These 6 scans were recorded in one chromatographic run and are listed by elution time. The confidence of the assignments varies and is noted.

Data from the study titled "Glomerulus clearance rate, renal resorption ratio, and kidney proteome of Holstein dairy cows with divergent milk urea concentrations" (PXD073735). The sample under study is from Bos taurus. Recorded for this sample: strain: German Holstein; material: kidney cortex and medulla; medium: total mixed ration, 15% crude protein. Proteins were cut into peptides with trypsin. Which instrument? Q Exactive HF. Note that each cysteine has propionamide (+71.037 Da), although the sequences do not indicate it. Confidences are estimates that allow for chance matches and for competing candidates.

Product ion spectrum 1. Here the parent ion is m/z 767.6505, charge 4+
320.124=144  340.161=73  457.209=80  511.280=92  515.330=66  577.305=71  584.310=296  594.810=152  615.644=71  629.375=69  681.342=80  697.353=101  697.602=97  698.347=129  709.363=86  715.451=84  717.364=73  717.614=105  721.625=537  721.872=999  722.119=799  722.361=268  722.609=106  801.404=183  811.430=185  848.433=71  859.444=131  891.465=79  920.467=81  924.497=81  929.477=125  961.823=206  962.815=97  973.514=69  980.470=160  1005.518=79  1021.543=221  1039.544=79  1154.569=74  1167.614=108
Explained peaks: nothing assigned
Possible sequences: none found

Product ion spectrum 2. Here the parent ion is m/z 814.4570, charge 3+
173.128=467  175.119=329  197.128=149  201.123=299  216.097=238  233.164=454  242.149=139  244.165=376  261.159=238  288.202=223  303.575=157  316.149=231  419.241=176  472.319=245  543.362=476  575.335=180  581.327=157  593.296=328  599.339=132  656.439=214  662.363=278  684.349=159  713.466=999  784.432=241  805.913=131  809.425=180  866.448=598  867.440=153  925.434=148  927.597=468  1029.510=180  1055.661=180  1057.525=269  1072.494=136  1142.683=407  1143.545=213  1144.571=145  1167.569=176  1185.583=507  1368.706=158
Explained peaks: 173.128 int. SL-CO, 175.119 y1, 201.123 int. SL, 216.097 int. SQ, 233.164 a2, 242.149 int. QL, 261.159 b2, 288.202 y2, 472.319 y4, 543.362 y5, 593.296 b11^2, 656.439 y6, 684.349 b13-H2O^2, 713.466 y7, 784.432 b7, 927.597 y9, 1055.661 y10, 1057.525 b10, 1142.683 y11, 1167.569 b11-H2O, 1185.583 b11
Possible sequences:
1) IFSSLHVSGEQLSQLTGIAAILR at M+1 (firm)
Molecular formula: C109H182N30O33
Order taken from the database: I1-F2, S3-V7, S8-E10, L15-T16, A20-I21

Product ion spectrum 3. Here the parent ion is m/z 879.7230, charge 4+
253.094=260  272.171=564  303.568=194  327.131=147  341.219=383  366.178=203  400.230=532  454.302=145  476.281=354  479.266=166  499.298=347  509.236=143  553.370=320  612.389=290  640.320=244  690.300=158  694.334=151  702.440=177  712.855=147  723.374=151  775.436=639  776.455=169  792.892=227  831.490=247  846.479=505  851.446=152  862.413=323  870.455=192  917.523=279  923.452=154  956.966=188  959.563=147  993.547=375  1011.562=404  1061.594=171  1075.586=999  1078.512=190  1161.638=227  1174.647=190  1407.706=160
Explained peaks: 272.171 y2, 327.131 int. PDN, 341.219 b3, 400.230 y3, 454.302 b4, 499.298 y4, 553.370 b5, 612.389 y5, 775.436 y6, 846.479 y7, 917.523 y8, 993.547 b9-H2O, 1011.562 b9, 1075.586 y10, 1174.647 y11, 1407.706 b13-NH3
Possible sequences:
1) VLQLVEDTLPDNSILVVDGGDFVGTAAYLVQPR at M+2 (good)
Molecular formula: C158H253N39O51
Order taken from the database: V1-Q3, E6-L9, P10-F22, G24-T25, P32-R33

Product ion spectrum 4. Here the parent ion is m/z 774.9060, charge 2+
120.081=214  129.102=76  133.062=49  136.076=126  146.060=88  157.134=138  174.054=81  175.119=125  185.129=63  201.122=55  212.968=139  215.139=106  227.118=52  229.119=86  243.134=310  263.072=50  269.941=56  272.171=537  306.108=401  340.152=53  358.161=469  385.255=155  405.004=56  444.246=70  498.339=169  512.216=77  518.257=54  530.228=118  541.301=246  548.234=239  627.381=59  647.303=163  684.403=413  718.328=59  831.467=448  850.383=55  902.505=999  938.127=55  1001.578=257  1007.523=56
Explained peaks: 120.081 immonium F, 175.119 y1, 201.122 int. ID-CO, 215.139 b2, 229.119 int. ID, 243.134 int. EI, 272.171 y2, 385.255 y3, 498.339 y4, 530.228 b4-H2O, 548.234 b4, 627.381 y5, 647.303 b5, 684.403 y6, 831.467 y7, 902.505 y8, 1001.578 y9
Possible sequences:
1) TIDW[Dioxidation]VAFGEIIPR (good)
Molecular formula: C72H109N17O21
Order taken from the database: T1-I2, D3-W4

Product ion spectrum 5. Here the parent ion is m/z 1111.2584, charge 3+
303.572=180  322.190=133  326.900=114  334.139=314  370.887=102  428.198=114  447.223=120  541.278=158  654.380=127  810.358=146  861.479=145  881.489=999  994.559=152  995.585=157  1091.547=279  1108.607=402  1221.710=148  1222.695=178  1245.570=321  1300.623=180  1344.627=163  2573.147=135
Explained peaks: 322.190 y2, 334.139 b3, 428.198 int. PCGV, 447.223 b4, 541.278 int. PCGVI, 810.358 b7, 881.489 y7, 994.559 y8, 1091.547 b10, 1108.607 y9, 1221.710 y10, 1344.627 b12-H2O
Possible sequences:
1) FDALFTDPALPCGVILAEYLNLPSVYLFR at M+3 (good)
Molecular formula: C159H238N34O42S
Order taken from the database: F1-A3, F5-D7, P8-L10, P11-Y19, P23-L27, F28-R29

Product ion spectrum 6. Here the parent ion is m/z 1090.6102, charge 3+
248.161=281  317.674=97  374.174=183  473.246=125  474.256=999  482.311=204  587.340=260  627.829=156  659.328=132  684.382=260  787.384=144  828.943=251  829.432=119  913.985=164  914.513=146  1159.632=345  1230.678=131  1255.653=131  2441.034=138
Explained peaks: 248.161 y2, 374.174 b3, 473.246 b4, 474.256 y4, 587.340 y5, 659.328 b5, 787.384 b6, 1159.632 y11, 1230.678 y12
Possible sequences:
1) LMEVWQGSPLILFAALGLVAGGMTLLLPETK at M+1 (good)
Molecular formula: C153H250N34O40S2
Order taken from the database: L1-E3, G7-V19, G21-L26, P28-E29, T30-K31